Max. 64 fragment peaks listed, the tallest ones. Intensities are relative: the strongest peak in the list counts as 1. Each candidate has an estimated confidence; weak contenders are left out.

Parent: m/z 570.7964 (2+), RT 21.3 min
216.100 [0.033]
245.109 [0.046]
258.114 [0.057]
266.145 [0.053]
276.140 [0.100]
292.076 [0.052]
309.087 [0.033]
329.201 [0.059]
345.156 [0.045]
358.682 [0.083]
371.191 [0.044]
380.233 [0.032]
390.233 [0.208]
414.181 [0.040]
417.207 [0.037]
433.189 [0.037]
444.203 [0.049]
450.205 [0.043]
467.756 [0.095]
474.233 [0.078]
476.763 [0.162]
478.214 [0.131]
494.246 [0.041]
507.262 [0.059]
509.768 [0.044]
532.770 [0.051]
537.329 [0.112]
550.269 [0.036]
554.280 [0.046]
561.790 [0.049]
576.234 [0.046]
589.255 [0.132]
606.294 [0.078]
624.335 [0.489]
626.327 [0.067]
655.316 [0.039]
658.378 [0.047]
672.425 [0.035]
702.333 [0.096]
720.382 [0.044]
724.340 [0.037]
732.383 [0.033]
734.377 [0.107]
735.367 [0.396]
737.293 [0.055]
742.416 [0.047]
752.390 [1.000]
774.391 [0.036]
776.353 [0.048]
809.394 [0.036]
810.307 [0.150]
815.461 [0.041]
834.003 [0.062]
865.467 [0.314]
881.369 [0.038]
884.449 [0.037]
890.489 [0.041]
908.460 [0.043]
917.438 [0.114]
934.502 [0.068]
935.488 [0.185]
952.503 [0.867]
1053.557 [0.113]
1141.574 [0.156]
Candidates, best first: {"STSIQSFKDK": "99%"}
Bonds covered: 6 of 9; Neutral mass: 1139.578 Da
Annotation: y2-NH3 at 245.109, b4-H2O at 371.191, y3 at 390.233, y8-H2O++ at 467.756, y8++ at 476.763, p-H2O++ at 561.790, y5 at 624.335, y6-H2O at 734.377, y6-NH3 at 735.367, y6 at 752.390, y7 at 865.467, y8-H2O at 934.502, y8-NH3 at 935.488, y8 at 952.503, y9 at 1053.557

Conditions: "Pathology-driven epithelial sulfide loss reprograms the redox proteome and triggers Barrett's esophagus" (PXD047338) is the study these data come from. Organism of origin: Homo sapiens. The sample: material: esophageal biopsy. Digestion protease: trypsin. Measured on timsTOF Pro 2.